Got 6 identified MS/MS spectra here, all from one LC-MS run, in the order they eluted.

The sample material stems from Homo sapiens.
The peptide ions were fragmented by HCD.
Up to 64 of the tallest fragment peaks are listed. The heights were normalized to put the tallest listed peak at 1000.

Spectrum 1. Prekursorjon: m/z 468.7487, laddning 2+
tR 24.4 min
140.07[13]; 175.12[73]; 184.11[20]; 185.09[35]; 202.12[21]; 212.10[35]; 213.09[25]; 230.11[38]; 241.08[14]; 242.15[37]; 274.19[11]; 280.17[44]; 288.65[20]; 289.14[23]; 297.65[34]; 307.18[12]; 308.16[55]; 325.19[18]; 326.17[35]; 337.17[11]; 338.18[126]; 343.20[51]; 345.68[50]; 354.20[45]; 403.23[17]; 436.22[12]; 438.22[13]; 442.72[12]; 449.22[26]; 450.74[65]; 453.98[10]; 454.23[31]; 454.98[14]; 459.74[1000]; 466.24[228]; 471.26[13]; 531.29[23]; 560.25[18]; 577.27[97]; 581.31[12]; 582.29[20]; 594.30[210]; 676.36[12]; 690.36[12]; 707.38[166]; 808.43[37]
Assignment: QTLQQYR, confident
Explained intensity: 85%
Labelled peaks:
175.12: y1
202.12: a2
212.10: b2-H2O
213.09: b2-NH3
230.11: b2
242.15: LQ internal
289.14: y4-NH3^2
297.65: y4^2
325.19: b3-H2O
326.17: b3-NH3
338.18: y2
343.20: b3
345.68: y5-NH3^2
354.20: y5^2
449.22: y3-NH3
454.23: b4-NH3
459.74: precursor-H2O^2
466.24: y3
471.26: b4
577.27: y4-NH3
581.31: b5-H2O
582.29: b5-NH3
594.30: y4
690.36: y5-NH3
707.38: y5
808.43: y6

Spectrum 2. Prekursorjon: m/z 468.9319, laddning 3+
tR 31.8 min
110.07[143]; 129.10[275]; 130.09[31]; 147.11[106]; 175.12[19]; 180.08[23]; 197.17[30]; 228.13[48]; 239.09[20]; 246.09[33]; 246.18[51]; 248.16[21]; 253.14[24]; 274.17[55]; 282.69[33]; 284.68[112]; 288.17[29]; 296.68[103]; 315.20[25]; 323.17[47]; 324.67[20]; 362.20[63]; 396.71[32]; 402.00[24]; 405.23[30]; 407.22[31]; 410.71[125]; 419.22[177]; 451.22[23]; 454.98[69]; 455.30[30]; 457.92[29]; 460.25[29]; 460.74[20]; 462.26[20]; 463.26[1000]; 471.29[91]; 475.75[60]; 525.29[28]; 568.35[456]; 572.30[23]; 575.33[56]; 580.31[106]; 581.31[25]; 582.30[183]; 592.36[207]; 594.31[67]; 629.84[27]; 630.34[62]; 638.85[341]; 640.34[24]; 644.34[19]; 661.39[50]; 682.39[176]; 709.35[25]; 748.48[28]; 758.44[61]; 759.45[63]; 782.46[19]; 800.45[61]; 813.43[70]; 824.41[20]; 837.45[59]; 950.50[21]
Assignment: KLNVHMNPPQVK, confident
Explained intensity: 81%
Labelled peaks:
110.07: imm H
129.10: y1-H2O
130.09: y1-NH3
147.11: y1
228.13: LN internal
246.09: MN internal
246.18: y2
284.68: y5^2
288.17: b5-NH3^2
296.68: b5^2
323.17: PPQ internal
362.20: b6^2
407.22: y7^2
410.71: b7-NH3^2
419.22: b7^2
455.30: b4
463.26: precursor-NH3^3
471.29: y4
475.75: y8^2
525.29: y9^2
568.35: y5
575.33: b5-NH3
580.31: b10^2
582.30: y10^2
592.36: b5
629.84: b11^2
630.34: y11-NH3^2
638.85: y11^2
682.39: y6
813.43: y7
837.45: b7
950.50: y8

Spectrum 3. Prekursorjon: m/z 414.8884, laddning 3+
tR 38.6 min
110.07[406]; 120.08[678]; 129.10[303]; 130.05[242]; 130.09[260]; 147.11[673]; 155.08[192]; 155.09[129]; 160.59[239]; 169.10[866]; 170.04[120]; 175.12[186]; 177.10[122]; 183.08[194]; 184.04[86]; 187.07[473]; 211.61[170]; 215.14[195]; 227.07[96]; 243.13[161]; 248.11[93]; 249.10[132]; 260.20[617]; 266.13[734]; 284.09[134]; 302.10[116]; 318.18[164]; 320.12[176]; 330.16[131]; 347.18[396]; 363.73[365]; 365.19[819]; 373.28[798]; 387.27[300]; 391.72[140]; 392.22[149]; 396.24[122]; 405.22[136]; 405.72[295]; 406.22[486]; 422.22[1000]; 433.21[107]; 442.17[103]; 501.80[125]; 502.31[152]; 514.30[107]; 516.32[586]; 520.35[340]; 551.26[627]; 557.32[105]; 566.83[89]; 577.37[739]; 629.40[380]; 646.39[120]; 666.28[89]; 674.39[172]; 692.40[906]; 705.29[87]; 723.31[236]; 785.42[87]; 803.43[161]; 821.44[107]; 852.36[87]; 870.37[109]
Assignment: HQVGEDGFLLK, confident
Explained intensity: 64%
Labelled peaks:
110.07: imm H
120.08: imm F
129.10: y1-H2O
130.09: y1-NH3
147.11: y1
187.07: GE internal
211.61: b4^2
248.11: b2-H2O
249.10: b2-NH3
260.20: y2
266.13: b2
284.09: GED-H2O internal
302.10: GED internal
318.18: GFL internal
320.12: DGF internal
347.18: b3-H2O
365.19: b3
373.28: y3
422.22: b4
433.21: DGFL internal
520.35: y4
551.26: b5
577.37: y5
666.28: b6
674.39: y6-H2O
692.40: y6
705.29: b7-H2O
723.31: b7
803.43: y7-H2O
821.44: y7
852.36: b8-H2O
870.37: b8

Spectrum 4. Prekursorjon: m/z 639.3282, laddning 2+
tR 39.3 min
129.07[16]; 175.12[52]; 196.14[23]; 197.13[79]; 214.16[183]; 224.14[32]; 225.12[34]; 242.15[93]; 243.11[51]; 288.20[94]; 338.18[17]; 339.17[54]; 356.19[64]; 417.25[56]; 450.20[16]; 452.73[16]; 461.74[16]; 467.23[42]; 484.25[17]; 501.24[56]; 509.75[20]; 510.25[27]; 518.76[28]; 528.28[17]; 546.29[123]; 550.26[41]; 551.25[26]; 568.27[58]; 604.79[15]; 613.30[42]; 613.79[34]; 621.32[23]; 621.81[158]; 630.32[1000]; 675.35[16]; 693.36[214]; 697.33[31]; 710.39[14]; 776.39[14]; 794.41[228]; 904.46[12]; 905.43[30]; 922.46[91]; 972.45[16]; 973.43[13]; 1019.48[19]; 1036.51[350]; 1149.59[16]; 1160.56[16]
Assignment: QINQTFEELR, confident
Explained intensity: 84%
Labelled peaks:
175.12: y1
214.16: a2
224.14: b2-H2O
225.12: b2-NH3
242.15: b2
243.11: NQ internal
288.20: y2
338.18: b3-H2O
339.17: b3-NH3
356.19: b3
417.25: y3
452.73: y7-H2O^2
461.74: y7^2
467.23: b4-NH3
484.25: b4
509.75: y8-H2O^2
510.25: y8-NH3^2
518.76: y8^2
528.28: y4-H2O
546.29: y4
568.27: b5-NH3
630.32: precursor-H2O^2
675.35: y5-H2O
693.36: y5
776.39: y6-H2O
794.41: y6
904.46: y7-H2O
905.43: y7-NH3
922.46: y7
972.45: b8-H2O
973.43: b8-NH3
1019.48: y8-NH3
1036.51: y8
1149.59: y9

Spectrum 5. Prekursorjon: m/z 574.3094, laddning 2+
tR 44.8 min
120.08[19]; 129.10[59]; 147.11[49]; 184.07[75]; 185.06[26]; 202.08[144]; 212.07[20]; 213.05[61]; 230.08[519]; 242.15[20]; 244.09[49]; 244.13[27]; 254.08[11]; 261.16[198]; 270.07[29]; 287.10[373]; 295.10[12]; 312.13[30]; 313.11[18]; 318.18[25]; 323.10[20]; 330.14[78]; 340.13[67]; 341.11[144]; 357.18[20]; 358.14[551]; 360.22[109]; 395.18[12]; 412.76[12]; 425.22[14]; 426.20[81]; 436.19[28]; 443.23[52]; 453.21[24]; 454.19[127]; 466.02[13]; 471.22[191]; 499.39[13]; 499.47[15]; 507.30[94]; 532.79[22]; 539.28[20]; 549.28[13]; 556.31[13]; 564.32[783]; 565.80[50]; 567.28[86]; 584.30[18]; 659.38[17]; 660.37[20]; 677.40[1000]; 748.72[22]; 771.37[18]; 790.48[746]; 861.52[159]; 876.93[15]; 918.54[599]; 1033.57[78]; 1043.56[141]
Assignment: NDGAILGFVNK, confident
Explained intensity: 91%
Labelled peaks:
120.08: imm F
129.10: y1-H2O
147.11: y1
202.08: a2
212.07: b2-H2O
213.05: b2-NH3
230.08: b2
242.15: GAI internal
244.09: DGA internal
244.13: y2-NH3
261.16: y2
270.07: b3-NH3
287.10: b3
318.18: LGF internal
330.14: a4
340.13: b4-H2O
341.11: b4-NH3
357.18: DGAI internal
358.14: b4
360.22: y3
443.23: a5
453.21: b5-H2O
454.19: b5-NH3
471.22: b5
507.30: y4
556.31: a6
564.32: y5
565.80: precursor-NH3^2
567.28: b6-NH3
584.30: b6
660.37: y6-NH3
677.40: y6
771.37: b8-NH3
790.48: y7
861.52: y8
918.54: y9
1033.57: y10

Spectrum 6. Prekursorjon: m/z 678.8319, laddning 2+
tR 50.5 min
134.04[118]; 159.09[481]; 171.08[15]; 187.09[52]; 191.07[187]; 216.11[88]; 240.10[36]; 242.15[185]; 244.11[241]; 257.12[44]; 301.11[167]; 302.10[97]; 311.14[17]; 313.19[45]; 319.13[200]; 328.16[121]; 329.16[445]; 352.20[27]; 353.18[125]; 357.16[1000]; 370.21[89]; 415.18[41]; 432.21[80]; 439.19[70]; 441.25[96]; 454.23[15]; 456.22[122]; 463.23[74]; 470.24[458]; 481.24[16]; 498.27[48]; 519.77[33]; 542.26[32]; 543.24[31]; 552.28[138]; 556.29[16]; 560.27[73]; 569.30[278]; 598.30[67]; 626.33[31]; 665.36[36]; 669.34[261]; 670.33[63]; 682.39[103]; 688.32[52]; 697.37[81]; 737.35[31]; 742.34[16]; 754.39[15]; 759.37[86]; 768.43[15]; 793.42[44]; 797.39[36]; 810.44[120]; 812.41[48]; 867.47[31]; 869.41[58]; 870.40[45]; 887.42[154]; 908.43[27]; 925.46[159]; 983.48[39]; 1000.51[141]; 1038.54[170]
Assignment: [Acetyl]-AGWIQAQQLQGD, confident
Explained intensity: 79%
Labelled peaks:
134.04: y1
159.09: imm W
171.08: b2
191.07: y2
216.11: GW-CO internal
242.15: IQ internal
244.11: GW internal
257.12: QQ internal
301.11: y3-H2O
302.10: y3-NH3
313.19: IQA internal
319.13: y3
328.16: QAQ internal
329.16: a3
357.16: b3
370.21: QQL internal
415.18: y4-NH3
432.21: y4
441.25: IQAQ internal
456.22: QAQQ internal
470.24: b4
498.27: QQLQ internal
542.26: y5-H2O
543.24: y5-NH3
560.27: y5
598.30: b5
669.34: b6
688.32: y6
742.34: y7-NH3
759.37: y7
797.39: b7
869.41: y8-H2O
870.40: y8-NH3
887.42: y8
908.43: b8-NH3
925.46: b8
983.48: y9-NH3
1000.51: y9
1038.54: b9